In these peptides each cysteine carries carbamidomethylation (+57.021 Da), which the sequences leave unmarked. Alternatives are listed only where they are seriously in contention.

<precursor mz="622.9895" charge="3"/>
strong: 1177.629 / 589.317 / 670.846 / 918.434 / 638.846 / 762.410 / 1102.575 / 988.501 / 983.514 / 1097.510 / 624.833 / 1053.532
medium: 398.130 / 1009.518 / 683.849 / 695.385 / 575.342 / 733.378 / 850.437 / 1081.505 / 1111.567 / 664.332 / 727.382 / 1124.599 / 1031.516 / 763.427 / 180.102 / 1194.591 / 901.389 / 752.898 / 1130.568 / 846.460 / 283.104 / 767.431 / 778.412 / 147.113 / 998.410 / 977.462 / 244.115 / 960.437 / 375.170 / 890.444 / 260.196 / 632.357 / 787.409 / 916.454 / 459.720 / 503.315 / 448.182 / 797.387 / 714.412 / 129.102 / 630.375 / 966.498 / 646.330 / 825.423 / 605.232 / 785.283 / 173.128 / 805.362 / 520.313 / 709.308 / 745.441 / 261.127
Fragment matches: y(1)-18 = 129.102; y(1) = 147.113; y(2) = 260.196; b(2) = 261.127; b(3) = 375.170; y(10)^2 = 589.317; y(11)^2 = 624.833; y(5) = 630.375; y(6) = 767.431; y(10) = 1177.629
Assignment: LM[Oxidation]NLMAPANQHQELIK
Conf.: very strong
PTMs: oxidation on M2 | Molecular formula: C80H135N23O24S2 | Precursor mass error: -1.3 ppm | Explained intensity: 23% | Bonds covered: 8 of 15 | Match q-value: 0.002 | Protein: sulfate adenylyltransferase (PPAR00522_LOCUS951, A0A7S0UMV0) | Protein positions: 65-80 | Neutral mass: 1865.947 Da | Residues the ladder does not order: L1-M2, L4-M5, P7-Q10, Q12-L14

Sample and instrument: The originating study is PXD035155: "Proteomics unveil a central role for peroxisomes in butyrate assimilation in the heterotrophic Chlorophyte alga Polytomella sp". The sample was prepared from Polytomella sp. SAG 198.80. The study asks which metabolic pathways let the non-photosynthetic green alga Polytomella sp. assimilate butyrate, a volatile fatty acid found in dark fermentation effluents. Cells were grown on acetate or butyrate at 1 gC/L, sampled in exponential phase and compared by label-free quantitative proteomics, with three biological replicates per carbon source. Sample details: strain: SAG 198.80; material: cells; medium: HAP medium with acetate (1 gC/L); time: exponential growth phase. Protein digestion was performed with trypsin. The data come from Q Exactive HF.